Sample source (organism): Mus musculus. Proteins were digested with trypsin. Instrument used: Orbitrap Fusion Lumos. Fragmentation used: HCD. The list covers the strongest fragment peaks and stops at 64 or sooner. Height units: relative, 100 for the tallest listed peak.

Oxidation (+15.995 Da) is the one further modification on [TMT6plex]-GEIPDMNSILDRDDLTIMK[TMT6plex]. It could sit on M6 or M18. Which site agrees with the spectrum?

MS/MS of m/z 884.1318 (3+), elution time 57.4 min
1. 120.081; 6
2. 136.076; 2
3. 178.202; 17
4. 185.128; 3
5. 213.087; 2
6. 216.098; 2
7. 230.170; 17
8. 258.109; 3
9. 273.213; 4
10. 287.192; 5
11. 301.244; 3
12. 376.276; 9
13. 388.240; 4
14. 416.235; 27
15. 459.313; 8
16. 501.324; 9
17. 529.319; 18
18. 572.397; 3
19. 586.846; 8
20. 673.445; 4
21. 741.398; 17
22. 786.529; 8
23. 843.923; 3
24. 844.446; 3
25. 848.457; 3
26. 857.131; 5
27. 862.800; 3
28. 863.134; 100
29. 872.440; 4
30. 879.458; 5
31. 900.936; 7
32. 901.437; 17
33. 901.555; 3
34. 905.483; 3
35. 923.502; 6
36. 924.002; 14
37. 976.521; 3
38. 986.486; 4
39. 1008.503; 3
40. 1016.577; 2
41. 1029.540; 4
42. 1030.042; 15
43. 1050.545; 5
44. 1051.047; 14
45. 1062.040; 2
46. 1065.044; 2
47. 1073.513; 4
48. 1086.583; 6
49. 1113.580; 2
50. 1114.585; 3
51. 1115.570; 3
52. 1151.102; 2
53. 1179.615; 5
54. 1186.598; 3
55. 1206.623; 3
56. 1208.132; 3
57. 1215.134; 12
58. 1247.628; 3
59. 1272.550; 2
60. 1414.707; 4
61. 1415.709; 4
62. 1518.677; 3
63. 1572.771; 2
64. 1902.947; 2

Site: M18. Peptide: [TMT6plex]-GEIPDMNSILDRDDLTIM[Oxidation]K[TMT6plex]. ion(s): b6 at 872.440, b14^2 at 900.936 and b8 at 1073.513 | fits: M18 | does not fit: M6.

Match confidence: 0.99
Fragment matches: 230.17 whole tag; 287.19 b1; 376.28 y1; 388.24 a2; 416.24 b2; 459.31 y2-CH4SO; 501.32 a3; 529.32 b3; 572.40 y3-CH4SO; 673.45 y4-CH4SO; 741.40 b5; 786.53 y5-CH4SO; 844.45 a6; 862.80 prec-CH4SO^3; 872.44 b6; 900.94 b14^2; 901.56 y6-CH4SO; 986.49 b7; 1016.58 y7-CH4SO; 1073.51 b8; 1186.60 b9; 1414.71 b11; 1415.71 b11 M+1